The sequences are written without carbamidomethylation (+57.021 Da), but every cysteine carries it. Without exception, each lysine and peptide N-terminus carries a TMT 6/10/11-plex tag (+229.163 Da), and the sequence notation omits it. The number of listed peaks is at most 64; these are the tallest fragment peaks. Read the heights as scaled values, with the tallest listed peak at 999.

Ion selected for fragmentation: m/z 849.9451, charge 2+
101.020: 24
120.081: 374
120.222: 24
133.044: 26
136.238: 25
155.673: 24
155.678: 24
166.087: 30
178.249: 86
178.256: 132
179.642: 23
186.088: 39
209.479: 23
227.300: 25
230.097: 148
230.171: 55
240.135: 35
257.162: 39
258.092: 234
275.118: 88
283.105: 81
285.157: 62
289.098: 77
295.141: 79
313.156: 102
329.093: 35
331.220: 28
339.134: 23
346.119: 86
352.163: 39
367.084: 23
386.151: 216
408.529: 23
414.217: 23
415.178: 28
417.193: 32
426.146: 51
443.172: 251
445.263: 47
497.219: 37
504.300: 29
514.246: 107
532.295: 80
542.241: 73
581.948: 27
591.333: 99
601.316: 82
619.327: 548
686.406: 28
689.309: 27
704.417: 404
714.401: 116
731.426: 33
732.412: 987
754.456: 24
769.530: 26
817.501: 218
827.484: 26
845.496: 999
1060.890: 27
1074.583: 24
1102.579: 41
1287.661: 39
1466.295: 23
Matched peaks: 845.496 = b7; 732.412 = b6; 619.327 = b5; 704.417 = a6; 120.081 = imm F; 443.172 = internal PCQG; 258.092 = internal PC; 817.501 = a7; 386.151 = internal PCQ; 230.097 = internal PC-CO; 714.401 = b6-H2O; 313.156 = y2; 591.333 = a5; 346.119 = internal CQG; 601.316 = b5-H2O; 532.295 = b4; 289.098 = internal CQ; 542.241 = internal PCQGV; 285.157 = internal QGV; 230.171 = intact tag; 445.263 = b3; 1102.579 = b9; 186.088 = internal QG; 1287.661 = b11; 166.087 = y1; 504.300 = a4; 331.220 = b1; 689.309 = internal PCQGVF; 133.044 = imm C(cam); 827.484 = b7-H2O; 1074.583 = a9
Peptide call: TGGSSLLPCQGVFF (firm)
Modifications: only the fixed ones; Chemical formula: C74[13C]4H120N17[15N]O22S; Theoretical neutral mass: 1697.8650 Da; Precursor error: +6.3 ppm; Bonds covered: 10 of 13; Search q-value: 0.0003; Protein's organism: Desulfitobacterium hafniense; Termini: one end was not made by the enzyme; Residues whose order the peaks leave open: P8-C9, Q10-G11

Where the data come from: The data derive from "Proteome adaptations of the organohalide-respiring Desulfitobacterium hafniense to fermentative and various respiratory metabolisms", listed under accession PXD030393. Derived from Desulfitobacterium hafniense DCB-2. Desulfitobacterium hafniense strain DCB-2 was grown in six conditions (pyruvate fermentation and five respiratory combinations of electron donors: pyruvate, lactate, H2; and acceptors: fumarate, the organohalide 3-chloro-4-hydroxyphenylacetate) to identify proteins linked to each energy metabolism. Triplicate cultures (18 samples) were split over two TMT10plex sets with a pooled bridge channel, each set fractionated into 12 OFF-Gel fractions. The protein sample was treated with trypsin for digestion. Run on Orbitrap Fusion Lumos, fragmented with HCD.